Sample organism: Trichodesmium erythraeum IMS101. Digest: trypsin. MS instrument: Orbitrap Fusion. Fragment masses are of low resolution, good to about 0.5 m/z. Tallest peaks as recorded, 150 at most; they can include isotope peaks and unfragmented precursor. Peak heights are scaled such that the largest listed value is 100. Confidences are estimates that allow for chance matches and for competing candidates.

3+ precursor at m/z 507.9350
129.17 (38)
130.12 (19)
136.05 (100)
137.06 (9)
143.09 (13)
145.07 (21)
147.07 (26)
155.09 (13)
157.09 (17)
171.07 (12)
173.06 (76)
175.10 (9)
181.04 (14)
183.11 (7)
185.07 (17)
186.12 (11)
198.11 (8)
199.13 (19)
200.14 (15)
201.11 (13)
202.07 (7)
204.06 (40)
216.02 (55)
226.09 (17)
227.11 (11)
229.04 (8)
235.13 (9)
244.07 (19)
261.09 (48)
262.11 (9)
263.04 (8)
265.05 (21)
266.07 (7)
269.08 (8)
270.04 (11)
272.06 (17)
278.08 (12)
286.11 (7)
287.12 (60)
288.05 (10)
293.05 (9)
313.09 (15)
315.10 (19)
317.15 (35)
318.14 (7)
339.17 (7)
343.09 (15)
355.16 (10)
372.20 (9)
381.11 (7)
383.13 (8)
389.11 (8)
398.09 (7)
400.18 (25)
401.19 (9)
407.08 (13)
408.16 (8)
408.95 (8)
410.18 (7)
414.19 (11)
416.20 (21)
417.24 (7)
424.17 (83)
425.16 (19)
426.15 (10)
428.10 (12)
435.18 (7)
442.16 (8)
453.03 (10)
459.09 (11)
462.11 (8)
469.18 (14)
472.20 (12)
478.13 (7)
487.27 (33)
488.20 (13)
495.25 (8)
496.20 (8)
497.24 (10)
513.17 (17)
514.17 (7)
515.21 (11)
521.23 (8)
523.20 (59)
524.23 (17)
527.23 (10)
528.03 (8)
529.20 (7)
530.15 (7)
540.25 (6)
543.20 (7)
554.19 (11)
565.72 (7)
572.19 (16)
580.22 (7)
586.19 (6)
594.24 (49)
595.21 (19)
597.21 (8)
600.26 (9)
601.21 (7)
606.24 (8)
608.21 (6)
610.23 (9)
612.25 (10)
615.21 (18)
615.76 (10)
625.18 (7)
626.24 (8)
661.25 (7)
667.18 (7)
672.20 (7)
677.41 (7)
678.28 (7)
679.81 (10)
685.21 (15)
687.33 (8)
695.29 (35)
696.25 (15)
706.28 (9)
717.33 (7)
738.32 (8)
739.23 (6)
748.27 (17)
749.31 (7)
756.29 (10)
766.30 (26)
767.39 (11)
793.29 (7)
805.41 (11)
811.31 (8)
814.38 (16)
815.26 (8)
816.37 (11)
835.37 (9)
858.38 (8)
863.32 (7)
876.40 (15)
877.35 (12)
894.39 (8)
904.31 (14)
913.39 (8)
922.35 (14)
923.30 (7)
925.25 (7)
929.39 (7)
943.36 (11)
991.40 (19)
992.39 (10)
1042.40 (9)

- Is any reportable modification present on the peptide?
  No, there is none to report.

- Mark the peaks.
  y1 +K (147.07); y2 +N (261.09); y3 +Y (424.17); y4 +V (523.20); y5 +A (594.24); y6 +T (695.29); y7 +A (766.30); y9 +GA (894.39); b2 +SQ (216.02); b3 +A (287.12); b4 +L (400.18); b5 +I (513.17); b7 +DG (685.21); b7 2+ (343.09); b8 +A (756.29); b9 2+ +A (414.19); y2-NH3 (244.07); y3-NH3 (407.08); b2-H2O (198.11); b3-H2O (269.08); b3-NH3 (270.04); b4-NH3 (383.13); b5-H2O (495.25); b6-H2O (610.23); b8-H2O (738.32); immonium Y (136.05); b4 13C (401.19); y3 13C (425.16); b5 13C (514.17); y4 13C (524.23); y5 13C (595.21); y6 13C (696.25); y7 13C (767.39)

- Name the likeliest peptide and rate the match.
  SQALIDGAATAVYNK
Est. probability: 0.99
Other possibilities: none found